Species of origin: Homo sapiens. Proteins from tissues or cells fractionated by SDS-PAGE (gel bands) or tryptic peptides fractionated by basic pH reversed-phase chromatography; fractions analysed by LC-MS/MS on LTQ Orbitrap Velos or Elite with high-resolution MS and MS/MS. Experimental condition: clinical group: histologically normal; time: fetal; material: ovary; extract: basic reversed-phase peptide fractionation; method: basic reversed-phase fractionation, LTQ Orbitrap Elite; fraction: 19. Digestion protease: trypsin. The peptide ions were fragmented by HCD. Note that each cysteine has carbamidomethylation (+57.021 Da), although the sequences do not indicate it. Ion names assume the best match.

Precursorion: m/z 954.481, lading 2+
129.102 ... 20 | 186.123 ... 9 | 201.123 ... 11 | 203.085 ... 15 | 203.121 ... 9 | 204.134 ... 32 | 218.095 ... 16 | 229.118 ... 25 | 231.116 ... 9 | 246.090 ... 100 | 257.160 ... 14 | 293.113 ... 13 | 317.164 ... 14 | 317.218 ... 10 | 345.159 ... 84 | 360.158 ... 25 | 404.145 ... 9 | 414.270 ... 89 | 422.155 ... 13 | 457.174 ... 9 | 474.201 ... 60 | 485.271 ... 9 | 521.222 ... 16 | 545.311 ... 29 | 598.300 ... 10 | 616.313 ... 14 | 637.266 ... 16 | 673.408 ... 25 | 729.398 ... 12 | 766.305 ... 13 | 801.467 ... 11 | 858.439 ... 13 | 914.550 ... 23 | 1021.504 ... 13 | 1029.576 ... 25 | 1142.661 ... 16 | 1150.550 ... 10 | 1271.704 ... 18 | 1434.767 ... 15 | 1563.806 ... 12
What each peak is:
y1-H2O	129.102
y2-H2O	186.123
VE-CO internal	201.123
MV-CO internal	203.121
y2	204.134
a2	218.095
VE internal	229.118
MV internal	231.116
b2	246.090
QK internal	257.160
EY internal	293.113
a3	317.164
y3	317.218
b3	345.159
MVE internal	360.158
EYE-H2O internal	404.145
y4	414.270
EYE internal	422.155
b4	474.201
DLQK internal	485.271
VEYE internal	521.222
y5	545.311
b5	637.266
y6	673.408
b6	766.305
y7	801.467
y8	914.550
y9	1029.576
y10	1142.661
y11	1271.704
y12	1434.767
y13	1563.806
Ranking:
- [Carbamyl]-AMVEYEIDLQKMPLGK (99%)
Mods: carbamylation on the N-terminus; Molecular formula: C84H138N20O26S2; Theoretical neutral mass: 1906.9533 Da; Share of listed intensity explained: 89%; From protein: Poly [ADP-ribose] polymerase 1 (PARP1, P09874); Protein's organism: Homo sapiens; Neutral mass: 1906.947 Da